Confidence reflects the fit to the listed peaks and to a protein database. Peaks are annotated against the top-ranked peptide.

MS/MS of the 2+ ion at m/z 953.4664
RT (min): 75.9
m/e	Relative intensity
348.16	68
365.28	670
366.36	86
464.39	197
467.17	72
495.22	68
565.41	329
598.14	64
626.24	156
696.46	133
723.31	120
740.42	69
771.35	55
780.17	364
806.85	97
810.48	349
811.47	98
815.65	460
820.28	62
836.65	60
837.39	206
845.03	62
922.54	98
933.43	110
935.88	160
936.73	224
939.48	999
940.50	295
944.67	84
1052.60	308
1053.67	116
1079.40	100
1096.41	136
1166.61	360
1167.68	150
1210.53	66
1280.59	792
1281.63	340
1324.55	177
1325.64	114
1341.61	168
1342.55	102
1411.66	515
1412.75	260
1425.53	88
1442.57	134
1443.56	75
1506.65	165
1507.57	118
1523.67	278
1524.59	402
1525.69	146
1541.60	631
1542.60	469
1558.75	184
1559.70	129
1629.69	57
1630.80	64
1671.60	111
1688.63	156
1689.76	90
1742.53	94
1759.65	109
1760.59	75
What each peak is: y3 365.28; y4 464.39; y5 565.41; y6 696.46; y7 810.48; y8 939.48; y9 1052.60; y10 1166.61; y11 1280.59; y12 1411.66; y13 1558.75; y13^2+ 780.17; y14 1629.69; y14^2+ 815.65; b4 495.22; b5 626.24; b6 740.42; b9 1096.41; b10 1210.53; b11 1341.61; b12 1442.57; b13 1541.60; y8-17 922.54; b6-17 723.31; b7-17 837.39; b11-17 1324.55; b13-18 1523.67; a4 467.17; p-18^2+ 944.67; y3 M+1 366.36; y7 M+1 811.47; y8 M+1 940.50; y9 M+1 1053.67; y10 M+1 1167.68; y11 M+1 1281.63; b11-17 M+1 1325.64; b11 M+1 1342.55; y12 M+1 1412.75; b12 M+1 1443.56; b13 M+1 1542.60; y13 M+1 1559.70; y14 M+1 1630.80
Candidates, best first:
1) YLAFMNNIENMTVFAK - 0.99
Monoisotopic mass: 1904.9165 Da | Precursor error: +0.9 ppm | Matched intensity: 80% | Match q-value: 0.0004 | Measured neutral mass: 1904.918 Da | Stretches of unproven order: Y1-L2, F14-K16

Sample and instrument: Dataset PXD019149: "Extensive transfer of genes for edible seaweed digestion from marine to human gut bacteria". Biological source: Bacteroides thetaiotaomicron. The sample: strain: 3731. For digestion, trypsin was used. Spectra from LTQ Orbitrap Classic, fragmentation method CID. Fragment masses are of low resolution, good to about 0.5 m/z.